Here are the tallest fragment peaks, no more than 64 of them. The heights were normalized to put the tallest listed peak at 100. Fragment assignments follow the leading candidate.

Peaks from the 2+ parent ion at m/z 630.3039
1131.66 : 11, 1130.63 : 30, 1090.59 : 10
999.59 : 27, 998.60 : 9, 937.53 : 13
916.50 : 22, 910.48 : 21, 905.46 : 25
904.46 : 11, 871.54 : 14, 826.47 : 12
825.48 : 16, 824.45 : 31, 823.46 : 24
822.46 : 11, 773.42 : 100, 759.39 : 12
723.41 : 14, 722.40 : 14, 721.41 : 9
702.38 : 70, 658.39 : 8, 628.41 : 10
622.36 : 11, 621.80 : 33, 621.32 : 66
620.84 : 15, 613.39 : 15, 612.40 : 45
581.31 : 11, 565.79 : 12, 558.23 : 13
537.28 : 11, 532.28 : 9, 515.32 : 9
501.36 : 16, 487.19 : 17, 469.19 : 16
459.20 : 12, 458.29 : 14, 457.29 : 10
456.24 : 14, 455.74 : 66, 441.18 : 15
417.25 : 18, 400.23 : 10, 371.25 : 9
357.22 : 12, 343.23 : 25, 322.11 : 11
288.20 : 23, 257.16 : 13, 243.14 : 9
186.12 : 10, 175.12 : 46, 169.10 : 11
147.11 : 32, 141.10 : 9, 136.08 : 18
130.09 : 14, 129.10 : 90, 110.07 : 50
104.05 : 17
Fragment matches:
175.12  y1 +R
288.20  y2 +L
417.25  y3 +E
532.28  y4 +D
702.38  y6 +GL
773.42  y7 +A
910.48  y8 +H
455.74  y8 2+
537.28  y9 2+ +Y
565.79  y10 2+ +G
487.19  b4
558.23  b5 +A
469.19  b4-H2O
621.80  prec-NH3 2+
110.07  H immonium
136.08  Y immonium
Peptide matches:
- EGYHAGLDELR [99%]
Modifications: none; Chemical formula: C54H82N16O19; Calculated monoisotopic mass: 1258.5942 Da; Precursor error: -0.8 ppm; Intensity explained: 38%; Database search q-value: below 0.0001; Organism: Akkermansia muciniphila; Order not shown by the fragments: G6-L7

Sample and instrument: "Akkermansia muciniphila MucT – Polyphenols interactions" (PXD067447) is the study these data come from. The origin of the sample is Akkermansia muciniphila ATCC BAA-835. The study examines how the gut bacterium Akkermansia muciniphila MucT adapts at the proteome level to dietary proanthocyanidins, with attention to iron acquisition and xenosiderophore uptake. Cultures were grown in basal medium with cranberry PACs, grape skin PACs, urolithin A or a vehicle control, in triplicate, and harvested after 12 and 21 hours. Conditions of this sample: strain: MucT (ATCC BAA-835); material: cells; medium: basal medium; treatment: vehicle control; time: 12 h. Cleaved with trypsin. Acquired on Orbitrap Exploris 480 with HCD.